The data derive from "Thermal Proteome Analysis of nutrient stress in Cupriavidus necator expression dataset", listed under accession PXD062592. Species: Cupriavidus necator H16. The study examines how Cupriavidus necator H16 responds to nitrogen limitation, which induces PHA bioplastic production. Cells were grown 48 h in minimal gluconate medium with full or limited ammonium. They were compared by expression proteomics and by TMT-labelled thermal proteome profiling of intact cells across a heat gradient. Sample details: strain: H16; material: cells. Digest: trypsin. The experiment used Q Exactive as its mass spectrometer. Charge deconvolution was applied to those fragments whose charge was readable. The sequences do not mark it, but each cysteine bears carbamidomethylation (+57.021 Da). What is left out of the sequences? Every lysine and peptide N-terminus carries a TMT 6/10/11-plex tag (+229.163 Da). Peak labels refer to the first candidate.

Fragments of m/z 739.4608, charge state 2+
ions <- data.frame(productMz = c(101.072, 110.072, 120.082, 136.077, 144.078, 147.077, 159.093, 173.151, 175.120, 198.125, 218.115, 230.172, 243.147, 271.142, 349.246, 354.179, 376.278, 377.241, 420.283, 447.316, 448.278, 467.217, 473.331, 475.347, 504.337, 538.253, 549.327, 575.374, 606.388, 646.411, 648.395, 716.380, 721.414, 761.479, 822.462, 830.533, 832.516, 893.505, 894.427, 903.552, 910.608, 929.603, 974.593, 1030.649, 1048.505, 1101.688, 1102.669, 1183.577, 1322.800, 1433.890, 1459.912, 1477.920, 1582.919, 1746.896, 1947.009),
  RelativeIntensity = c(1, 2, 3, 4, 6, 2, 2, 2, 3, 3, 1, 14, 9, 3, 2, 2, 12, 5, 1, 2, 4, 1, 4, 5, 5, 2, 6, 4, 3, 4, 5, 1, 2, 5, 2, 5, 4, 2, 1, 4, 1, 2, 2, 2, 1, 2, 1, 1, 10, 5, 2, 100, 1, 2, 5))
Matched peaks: immonium F = 120.082 | whole tag = 230.172 | int. AAAG = 271.142 | a1 = 349.246 | y1 = 376.278 | b1 = 377.241 | a2 = 420.283 | y2 = 447.316 | b2 = 448.278 | y3 = 504.337 | b3 = 549.327 | y4 = 575.374 | y5 = 646.411 | b4 = 648.395 | b5 = 761.479 | y7 = 830.533 | b6 = 832.516 | b7 = 903.552 | y8 = 929.603 | b8 = 974.593 | y9 = 1030.649 | y10 = 1101.688 | precursor = 1477.920
Best hit: FATVLAAAGAK
Assignment confidence: firm, 99%
PTMs: only the fixed ones
Monoisotopic mass: 1476.9070 Da
Precursor mass error: +0.0 ppm
Intensity explained: 68%
Protein's organism: Cupriavidus necator
Precursor neutral mass: 1476.907 Da
Stretches of unproven order: none